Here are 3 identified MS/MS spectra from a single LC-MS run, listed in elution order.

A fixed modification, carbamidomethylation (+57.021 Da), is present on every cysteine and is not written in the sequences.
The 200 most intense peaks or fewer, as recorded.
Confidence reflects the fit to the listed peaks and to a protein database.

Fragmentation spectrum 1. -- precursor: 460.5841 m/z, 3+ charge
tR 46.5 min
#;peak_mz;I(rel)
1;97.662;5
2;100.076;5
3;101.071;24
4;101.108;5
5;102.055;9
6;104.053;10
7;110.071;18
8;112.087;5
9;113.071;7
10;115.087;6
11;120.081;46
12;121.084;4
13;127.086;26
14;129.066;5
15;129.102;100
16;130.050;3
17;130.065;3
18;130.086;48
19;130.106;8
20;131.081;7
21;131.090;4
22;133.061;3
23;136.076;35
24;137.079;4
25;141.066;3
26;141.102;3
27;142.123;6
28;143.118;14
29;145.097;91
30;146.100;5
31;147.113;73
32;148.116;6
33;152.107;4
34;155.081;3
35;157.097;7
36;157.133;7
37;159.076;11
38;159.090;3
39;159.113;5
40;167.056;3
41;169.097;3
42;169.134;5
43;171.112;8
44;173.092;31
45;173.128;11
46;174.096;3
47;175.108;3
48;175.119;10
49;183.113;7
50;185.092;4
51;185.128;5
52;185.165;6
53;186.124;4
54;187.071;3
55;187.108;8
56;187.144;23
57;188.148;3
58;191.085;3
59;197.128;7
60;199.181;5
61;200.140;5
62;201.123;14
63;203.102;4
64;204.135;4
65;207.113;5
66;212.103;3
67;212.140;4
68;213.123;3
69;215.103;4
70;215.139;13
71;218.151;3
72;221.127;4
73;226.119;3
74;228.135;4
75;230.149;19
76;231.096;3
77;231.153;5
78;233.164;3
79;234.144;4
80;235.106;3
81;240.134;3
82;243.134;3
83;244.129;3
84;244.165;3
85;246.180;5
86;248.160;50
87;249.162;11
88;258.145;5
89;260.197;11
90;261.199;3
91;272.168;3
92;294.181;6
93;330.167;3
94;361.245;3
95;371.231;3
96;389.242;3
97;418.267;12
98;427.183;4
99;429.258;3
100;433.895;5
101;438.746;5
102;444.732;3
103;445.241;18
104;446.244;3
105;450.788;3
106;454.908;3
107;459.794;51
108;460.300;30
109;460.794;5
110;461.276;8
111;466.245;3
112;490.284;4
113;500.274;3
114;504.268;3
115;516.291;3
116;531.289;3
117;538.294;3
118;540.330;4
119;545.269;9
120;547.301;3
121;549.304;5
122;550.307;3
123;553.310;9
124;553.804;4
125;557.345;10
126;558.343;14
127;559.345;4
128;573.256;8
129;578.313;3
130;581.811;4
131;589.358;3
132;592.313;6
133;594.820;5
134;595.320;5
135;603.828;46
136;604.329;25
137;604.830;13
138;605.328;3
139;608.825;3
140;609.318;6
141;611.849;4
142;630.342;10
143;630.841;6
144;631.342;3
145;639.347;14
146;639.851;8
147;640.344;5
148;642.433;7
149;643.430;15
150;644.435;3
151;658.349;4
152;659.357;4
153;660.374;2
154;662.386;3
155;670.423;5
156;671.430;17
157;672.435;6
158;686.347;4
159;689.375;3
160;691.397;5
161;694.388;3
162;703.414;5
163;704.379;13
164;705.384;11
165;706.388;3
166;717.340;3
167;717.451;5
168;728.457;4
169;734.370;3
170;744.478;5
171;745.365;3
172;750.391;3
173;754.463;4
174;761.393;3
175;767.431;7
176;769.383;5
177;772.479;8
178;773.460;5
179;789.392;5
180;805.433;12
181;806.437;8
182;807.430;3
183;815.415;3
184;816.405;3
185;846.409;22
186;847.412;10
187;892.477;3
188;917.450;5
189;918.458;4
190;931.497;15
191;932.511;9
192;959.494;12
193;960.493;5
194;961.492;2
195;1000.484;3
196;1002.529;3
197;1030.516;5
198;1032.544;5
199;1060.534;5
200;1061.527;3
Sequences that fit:
  TATGRTELMGITK isolated at M+1	0.99
Mods: none
Intensity explained: 38%
Bonds covered: 10 of 12
Assigned peaks: 129.102 y1-H2O+, 145.097 a2+, 147.113 y1+, 248.160 y2+, 130.086 y1-NH3+, 603.828 y11++, 173.092 b2+, 604.329 y11++ 13C, 230.149 y2-H2O+, 639.347 y12++, 201.123 y4-NH3++, 604.830 y11++ 13C2, 418.267 y4+, 249.162 y2+ 13C, 104.053 immonium M, 630.342 y12-H2O++, 102.055 immonium E, 553.310 y10++, 639.851 y12++ 13C, 148.116 y1+ 13C, 630.841 y12-H2O++ 13C, 594.820 y11-H2O++, 146.100 a2+ 13C, 549.304 y5+, 112.087 immonium R-NH3, 595.320 y11-H2O++ 13C, 101.108 immonium K, 231.153 y2-H2O+ 13C, 131.090 y1-NH3+ 13C, 155.081 b2-H2O+, 361.245 y3+, 605.328 y11++ 13C3, 174.096 b2+ 13C, 892.477 y8+, 550.307 y5+ 13C, 631.342 y12-H2O++ 13C2, 1000.484 b10-H2O+, 662.386 y6+

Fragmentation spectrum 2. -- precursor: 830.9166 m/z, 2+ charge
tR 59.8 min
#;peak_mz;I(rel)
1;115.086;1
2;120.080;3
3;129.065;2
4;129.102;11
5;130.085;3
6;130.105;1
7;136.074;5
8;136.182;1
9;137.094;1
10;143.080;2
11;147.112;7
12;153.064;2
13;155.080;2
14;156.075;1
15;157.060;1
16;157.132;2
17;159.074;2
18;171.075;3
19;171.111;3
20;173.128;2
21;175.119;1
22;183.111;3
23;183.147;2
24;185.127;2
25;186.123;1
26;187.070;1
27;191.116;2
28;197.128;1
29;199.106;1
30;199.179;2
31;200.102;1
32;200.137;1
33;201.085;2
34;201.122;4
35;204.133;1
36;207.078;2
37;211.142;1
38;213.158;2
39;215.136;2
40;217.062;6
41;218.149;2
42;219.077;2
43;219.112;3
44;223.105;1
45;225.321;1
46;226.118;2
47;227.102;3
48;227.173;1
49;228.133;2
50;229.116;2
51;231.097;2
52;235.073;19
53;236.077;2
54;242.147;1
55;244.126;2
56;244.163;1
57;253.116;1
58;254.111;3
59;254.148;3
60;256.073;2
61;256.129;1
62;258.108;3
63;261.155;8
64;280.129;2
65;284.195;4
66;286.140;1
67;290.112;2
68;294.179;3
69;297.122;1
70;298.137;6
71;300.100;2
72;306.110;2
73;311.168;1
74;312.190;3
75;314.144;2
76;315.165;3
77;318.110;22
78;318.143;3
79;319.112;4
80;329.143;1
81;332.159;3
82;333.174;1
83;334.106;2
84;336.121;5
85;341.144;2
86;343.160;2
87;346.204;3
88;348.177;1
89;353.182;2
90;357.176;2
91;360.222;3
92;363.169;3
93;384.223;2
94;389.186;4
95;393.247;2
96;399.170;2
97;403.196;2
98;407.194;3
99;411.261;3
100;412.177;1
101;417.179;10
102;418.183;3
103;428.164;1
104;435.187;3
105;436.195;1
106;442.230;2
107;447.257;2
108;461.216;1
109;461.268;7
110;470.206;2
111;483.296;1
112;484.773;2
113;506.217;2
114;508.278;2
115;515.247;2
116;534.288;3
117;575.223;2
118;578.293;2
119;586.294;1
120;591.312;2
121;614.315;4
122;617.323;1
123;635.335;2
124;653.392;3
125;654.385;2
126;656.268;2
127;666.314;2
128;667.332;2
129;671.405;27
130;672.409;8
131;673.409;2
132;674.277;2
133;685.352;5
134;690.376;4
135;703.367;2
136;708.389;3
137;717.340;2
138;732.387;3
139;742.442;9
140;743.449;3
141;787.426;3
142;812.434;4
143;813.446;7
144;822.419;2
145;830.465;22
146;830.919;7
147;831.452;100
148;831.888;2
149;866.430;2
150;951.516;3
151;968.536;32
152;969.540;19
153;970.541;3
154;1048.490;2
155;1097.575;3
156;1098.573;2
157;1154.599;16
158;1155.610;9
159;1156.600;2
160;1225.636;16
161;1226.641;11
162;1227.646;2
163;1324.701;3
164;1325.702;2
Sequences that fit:
  M[Oxidation]STVAGEPEAPLTVNK isolated at M+1	0.99
Mods: oxidation on M1
Intensity explained: 52%
Bonds covered: 12 of 15
Assigned peaks: 968.536 y9+, 671.405 y6+, 318.110 b3-H2O+, 969.540 y9+ 13C, 235.073 b2+, 1154.599 y11+, 1225.636 y12+, 1226.641 y12+ 13C, 129.102 y1-H2O+, 417.179 b4-H2O+, 742.442 y7+, 1155.610 y11+ 13C, 672.409 y6+ 13C, 261.155 y2+, 461.268 y4+, 147.112 y1+, 298.137 internal PEA, 217.062 b2-H2O+, 336.121 b3+, 201.122 internal TV, 319.112 b3-H2O+ 13C, 183.111 internal TV-H2O, 1097.575 y10+, 407.194 a4+, 258.108 internal AGE, 171.075 b2-CH4SO+, 360.222 y3+, 171.111 internal VA, 653.392 y6-H2O+, 970.541 y9+ 13C2, 312.190 internal PLT, 435.187 b4+, 130.085 y1-NH3+, 951.516 y9-NH3+, 294.179 internal PLT-H2O, 743.449 y7+ 13C, 315.165 internal TVN, 1324.701 y13+, 418.183 b4-H2O+ 13C, 227.102 internal EP, 207.078 a2+, 1227.646 y12+ 13C2, 244.126 y2-NH3+, 654.385 y6-NH3+, 484.773 y9++, 1098.573 y10+ 13C, 1325.702 y13+ 13C, 201.085 internal EA, 357.176 internal VAGE, 173.128 internal TV-CO, 228.133 internal VAG, 129.065 internal AG, 280.129 internal PEA-H2O, 236.077 b2+ 13C, 508.278 internal PEAPL, 674.277 b7-H2O+, 673.409 y6+ 13C2, 442.230 b5-CH4SO+, 215.136 internal LT, 183.147 internal PL-CO, 159.074 internal GE-CO, 199.106 internal EP-CO, 211.142 internal PL, 130.105 y1-H2O+ 13C, 187.070 internal GE, 197.128 internal LT-H2O

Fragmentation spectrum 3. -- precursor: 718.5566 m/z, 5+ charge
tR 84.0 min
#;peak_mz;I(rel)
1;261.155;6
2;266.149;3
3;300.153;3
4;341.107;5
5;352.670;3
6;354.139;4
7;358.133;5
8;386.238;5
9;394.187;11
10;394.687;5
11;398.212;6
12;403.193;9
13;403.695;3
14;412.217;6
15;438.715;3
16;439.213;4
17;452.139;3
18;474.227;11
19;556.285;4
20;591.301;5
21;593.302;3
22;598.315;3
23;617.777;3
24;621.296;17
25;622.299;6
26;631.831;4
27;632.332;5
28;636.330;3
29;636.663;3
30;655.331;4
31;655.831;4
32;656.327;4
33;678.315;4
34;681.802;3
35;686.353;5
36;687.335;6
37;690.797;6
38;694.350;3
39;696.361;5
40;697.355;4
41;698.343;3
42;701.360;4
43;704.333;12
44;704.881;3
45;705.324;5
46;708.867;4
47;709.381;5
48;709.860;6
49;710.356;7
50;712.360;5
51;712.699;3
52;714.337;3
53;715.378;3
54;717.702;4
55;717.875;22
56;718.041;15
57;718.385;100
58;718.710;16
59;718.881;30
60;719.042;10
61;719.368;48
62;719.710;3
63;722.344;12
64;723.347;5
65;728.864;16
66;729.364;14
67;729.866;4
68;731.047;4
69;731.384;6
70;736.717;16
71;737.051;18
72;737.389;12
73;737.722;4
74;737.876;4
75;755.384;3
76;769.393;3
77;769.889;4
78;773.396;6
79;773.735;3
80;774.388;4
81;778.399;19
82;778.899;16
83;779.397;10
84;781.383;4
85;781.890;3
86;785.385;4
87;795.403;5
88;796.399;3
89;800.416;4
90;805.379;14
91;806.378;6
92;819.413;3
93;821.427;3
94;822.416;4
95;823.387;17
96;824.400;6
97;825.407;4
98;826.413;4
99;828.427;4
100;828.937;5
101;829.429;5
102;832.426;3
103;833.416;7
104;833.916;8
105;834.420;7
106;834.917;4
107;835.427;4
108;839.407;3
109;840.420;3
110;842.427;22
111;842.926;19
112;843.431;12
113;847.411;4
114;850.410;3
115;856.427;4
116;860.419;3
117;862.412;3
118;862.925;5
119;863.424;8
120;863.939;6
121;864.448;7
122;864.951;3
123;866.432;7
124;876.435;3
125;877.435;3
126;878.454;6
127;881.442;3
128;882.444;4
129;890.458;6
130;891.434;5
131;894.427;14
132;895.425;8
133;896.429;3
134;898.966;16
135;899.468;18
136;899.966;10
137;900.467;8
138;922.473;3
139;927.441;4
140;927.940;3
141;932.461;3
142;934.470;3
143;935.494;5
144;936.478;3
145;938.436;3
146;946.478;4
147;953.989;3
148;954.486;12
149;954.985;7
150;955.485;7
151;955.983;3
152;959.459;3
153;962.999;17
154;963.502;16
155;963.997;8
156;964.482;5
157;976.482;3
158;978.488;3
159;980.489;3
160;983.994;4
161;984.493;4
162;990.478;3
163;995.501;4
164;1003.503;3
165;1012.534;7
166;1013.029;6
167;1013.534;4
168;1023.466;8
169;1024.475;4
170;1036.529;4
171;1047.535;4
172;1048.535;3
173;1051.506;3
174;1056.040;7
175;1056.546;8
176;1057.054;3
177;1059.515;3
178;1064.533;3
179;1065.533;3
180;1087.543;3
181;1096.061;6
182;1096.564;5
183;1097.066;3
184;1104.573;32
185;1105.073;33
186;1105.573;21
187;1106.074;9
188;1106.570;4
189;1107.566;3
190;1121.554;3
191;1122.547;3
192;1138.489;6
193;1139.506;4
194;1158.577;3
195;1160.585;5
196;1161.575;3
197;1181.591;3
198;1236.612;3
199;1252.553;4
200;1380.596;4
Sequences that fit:
  RSETFTTAEDNQPSVQIQVFQGEREIAQHNK isolated at M+1	0.99
Mods: none
Intensity explained: 53%
Bonds covered: 19 of 30
Assigned peaks: 1105.073 y19++ 13C, 1104.573 y19++, 842.427 y14++, 1105.573 y19++ 13C2, 842.926 y14++ 13C, 778.399 y13++, 899.468 y15++ 13C, 737.051 y19+++ 13C, 823.387 b7+, 962.999 y16++, 621.296 b5+, 736.717 y19+++, 963.502 y16++ 13C, 728.864 y12++, 898.966 y15++, 778.899 y13++ 13C, 805.379 b7-H2O+, 894.427 b8+, 729.364 y12++ 13C, 737.389 y19+++ 13C2, 722.344 b6+, 954.486 y16-NH3++, 704.333 b6-H2O+, 843.431 y14++ 13C2, 474.227 b4+, 779.397 y13++ 13C2, 899.966 y15++ 13C2, 403.193 b7-H2O++, 1106.074 y19++ 13C3, 1056.546 y18++ 13C, 963.997 y16++ 13C2, 1023.466 b9+, 833.916 y14-NH3++, 895.425 b8+ 13C, 900.467 y15++ 13C3, 1012.534 y17++, 1056.040 y18++, 954.985 y16-NH3++ 13C, 955.485 y16-NH3++ 13C2, 833.416 y14-H2O++, 866.432 a8+, 834.420 y14-NH3++ 13C, 890.458 y15-NH3++, 1138.489 b10+, 806.378 b7-H2O+ 13C, 1096.061 y19-NH3++, 261.155 y2+, 412.217 internal QPSV, 690.797 b12++, 622.299 b5+ 13C, 1013.029 y17++ 13C, 398.212 y3+, 723.347 b6+ 13C, 705.324 b6-NH3+, 591.301 y10++, 358.133 internal DNQ, 1096.564 y19-NH3++ 13C, 1013.534 y17++ 13C2, 737.722 y19+++ 13C3, 769.889 y13-NH3++, 835.427 y14-NH3++ 13C3, 1047.535 y18-NH3++, 1024.475 b9+ 13C, 1380.596 b12+, 729.866 y12++ 13C2, 655.831 y11++ 13C, 655.331 y11++, 834.917 y14-NH3++ 13C2, 656.327 y11++ 13C2, 439.213 b8-H2O++ 13C, 352.670 b6-H2O++, 769.393 y13-H2O++, 1057.054 y18++ 13C2, 896.429 b8+ 13C2, 403.695 b7-H2O++ 13C, 593.302 a5+, 955.983 y16-NH3++ 13C3, 681.802 b12-H2O++, 438.715 b8-H2O++, 821.427 y7-H2O+, 1097.066 y19-NH3++ 13C2, 953.989 y16-H2O++, 1181.591 y10+, 694.350 a6+

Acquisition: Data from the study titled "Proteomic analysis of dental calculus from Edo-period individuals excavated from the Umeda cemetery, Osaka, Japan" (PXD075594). Calculus (<10 mg) decalcified with EDTA (Tryps-IN protocol); EDTA supernatant and washed pellet fractions digested with trypsin and Lys-C, C18 StageTip cleanup; LC-MS/MS on Orbitrap Q Exactive Plus. The sample: organism: Homo sapiens; material: dental calculus (archaeological). Protease used: trypsin. The peptide ions were fragmented by HCD; the mass spectrometer was Q Exactive Plus.